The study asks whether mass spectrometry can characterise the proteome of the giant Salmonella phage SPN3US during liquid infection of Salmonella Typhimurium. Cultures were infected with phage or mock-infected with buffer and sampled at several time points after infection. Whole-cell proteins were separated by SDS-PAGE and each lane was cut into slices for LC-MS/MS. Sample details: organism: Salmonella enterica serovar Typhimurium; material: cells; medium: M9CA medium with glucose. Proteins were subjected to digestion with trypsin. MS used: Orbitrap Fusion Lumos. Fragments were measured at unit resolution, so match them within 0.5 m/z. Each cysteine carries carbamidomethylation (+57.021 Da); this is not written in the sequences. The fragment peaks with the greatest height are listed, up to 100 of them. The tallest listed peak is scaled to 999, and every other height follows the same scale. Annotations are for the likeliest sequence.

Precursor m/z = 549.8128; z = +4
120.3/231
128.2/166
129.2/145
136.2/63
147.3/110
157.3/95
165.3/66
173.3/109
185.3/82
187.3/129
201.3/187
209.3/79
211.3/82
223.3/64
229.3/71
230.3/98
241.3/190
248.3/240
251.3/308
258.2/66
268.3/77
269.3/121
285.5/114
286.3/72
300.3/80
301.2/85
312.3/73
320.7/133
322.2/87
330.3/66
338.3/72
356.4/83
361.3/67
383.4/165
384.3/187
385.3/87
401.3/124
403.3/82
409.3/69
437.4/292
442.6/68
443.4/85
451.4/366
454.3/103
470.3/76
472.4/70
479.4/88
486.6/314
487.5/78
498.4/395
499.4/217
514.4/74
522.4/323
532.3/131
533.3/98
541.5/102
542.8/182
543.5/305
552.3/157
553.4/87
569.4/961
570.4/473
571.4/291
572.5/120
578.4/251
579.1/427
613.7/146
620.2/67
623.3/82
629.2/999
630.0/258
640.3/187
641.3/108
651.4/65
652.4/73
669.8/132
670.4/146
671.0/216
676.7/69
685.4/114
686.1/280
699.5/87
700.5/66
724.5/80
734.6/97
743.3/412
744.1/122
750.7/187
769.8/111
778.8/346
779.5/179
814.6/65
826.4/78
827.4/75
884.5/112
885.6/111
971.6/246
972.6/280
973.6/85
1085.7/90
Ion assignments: y1 +K = 147.3, y2 +T = 248.3, y3 +I = 361.3, y5 +PL = 571.4, y6 +K = 699.5, y8 +GQ = 884.5, y9 +S = 971.6, y9 2+ = 486.6, y11 2+ +AI = 578.4, y12 2+ +T = 629.2, y14 2+ +DL = 743.3, y15 2+ +A = 778.8, b1 +(carb)-L = 157.3, b12 2+ = 613.7, y11-H2O 2+ = 569.4, b5-H2O = 552.3, b14 2+ or y13 2+ = 685.4, y5 13C = 572.5
Hits:
  (carb)-LLDNAAADLTAISGQKPLITK (confidence 0.85)
  other (confidence 0.15)
Modified residues: carbamylation on the N-terminus
Elemental formula: C96H166N26O32
Error: +2.7 ppm
Matched intensity: 31%
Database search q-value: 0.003
Neutral mass: 2195.222 Da